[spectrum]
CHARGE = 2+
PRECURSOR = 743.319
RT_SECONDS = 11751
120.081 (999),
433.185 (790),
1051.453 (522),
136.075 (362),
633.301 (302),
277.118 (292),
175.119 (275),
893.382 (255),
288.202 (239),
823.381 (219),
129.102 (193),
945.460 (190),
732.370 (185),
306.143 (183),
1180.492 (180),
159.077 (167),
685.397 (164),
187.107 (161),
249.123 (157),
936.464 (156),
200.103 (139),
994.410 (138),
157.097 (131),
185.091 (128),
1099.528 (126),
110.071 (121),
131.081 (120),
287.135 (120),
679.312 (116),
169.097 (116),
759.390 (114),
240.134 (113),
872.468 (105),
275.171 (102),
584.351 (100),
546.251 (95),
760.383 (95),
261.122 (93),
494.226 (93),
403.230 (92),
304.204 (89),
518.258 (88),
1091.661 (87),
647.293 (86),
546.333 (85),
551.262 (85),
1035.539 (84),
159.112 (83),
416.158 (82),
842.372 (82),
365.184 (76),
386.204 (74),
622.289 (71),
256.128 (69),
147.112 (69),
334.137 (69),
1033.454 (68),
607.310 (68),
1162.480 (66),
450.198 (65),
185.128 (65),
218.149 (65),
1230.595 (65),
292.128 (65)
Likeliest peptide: SAFEGTC(+58.01)VSIPC(+58.01)R
Estimated probability: 99%
Alternative assignments: none
Molecular formula: C61H96N16O23S2 | Monoisotopic mass: 1484.6276 Da | Matched intensity: 50% | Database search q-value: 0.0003 | Termini: one end was not made by the enzyme | Residues whose order the peaks leave open: S1-A2, G5-T6, S9-I10, P11-C12
Fragment annotation:
ion	m/z
immonium F	120.081
a2	131.081
b2	159.077
internal VS-28	159.112
internal VS-18	169.097
y1	175.119
internal VS	187.107
internal FE-28	249.123
internal FE	277.118
b3	306.143
internal FEG	334.137
y3-17	416.158
y3	433.185
y5	633.301
y6	732.370
y7	893.382
y9	1051.453
y10-18	1162.480
y10	1180.492

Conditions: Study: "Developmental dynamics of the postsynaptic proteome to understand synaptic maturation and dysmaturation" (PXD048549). Species in the dataset: Callithrix jacchus and Mus musculus. Sample conditions: health: normal; time: adult; extract: postsynaptic density fraction. Peptides were generated by digestion with trypsin. The mass spectrometer used was Q Exactive HF-X, with HCD as the fragmentation method.